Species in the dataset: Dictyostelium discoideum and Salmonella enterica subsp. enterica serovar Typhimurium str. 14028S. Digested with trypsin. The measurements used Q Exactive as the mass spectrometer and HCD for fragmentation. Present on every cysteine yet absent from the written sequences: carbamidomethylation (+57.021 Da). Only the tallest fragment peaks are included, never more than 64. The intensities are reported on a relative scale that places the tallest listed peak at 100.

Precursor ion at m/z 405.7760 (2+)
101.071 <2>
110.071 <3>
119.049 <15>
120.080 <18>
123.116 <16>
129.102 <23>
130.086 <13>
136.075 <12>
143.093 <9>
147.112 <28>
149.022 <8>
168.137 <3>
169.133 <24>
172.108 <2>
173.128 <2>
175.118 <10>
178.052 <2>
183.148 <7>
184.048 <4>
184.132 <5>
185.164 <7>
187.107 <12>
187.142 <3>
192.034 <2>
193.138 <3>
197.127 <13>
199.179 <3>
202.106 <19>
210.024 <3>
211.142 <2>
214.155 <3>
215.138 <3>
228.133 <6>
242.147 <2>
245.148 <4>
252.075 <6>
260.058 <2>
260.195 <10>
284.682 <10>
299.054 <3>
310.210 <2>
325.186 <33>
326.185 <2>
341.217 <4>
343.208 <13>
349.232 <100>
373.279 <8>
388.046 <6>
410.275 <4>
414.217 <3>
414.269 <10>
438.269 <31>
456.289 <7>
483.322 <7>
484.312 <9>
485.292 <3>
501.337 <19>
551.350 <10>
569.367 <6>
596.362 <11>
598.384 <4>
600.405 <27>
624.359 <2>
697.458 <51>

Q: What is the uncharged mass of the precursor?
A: It is 809.537 Da, since (m/z − 1.00728) × 2 gives that value.

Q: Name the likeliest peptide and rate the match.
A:
- IPVQILK - 99%

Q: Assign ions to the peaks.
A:
| m/z | ion |
|---|---|
| 147.112 | y1 |
| 260.195 | y2 |
| 373.279 | y3 |
| 501.337 | y4 |
| 600.405 | y5 |
| 697.458 | y6 |
| 349.232 | y6++ |
| 211.142 | b2 |
| 310.210 | b3 |
| 438.269 | b4 |
| 551.350 | b5 |
| 129.102 | y1-H2O |
| 130.086 | y1-NH3 |
| 484.312 | y4-NH3 |
| 183.148 | a2 |
| 410.275 | a4 |
| 169.133 | internal PV-CO |
| 197.127 | internal PV |
| 214.155 | internal QI-CO |
| 228.133 | internal VQ |
| 242.147 | internal QI |
| 325.186 | internal PVQ |
| 341.217 | internal VQI |
| 101.071 | Q immonium |

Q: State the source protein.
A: Uncharacterized protein (DDB_G0280471, Q54VB5, Dictyostelium discoideum), residues 1796 to 1802.

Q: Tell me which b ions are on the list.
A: b2, b3, b4 and b5.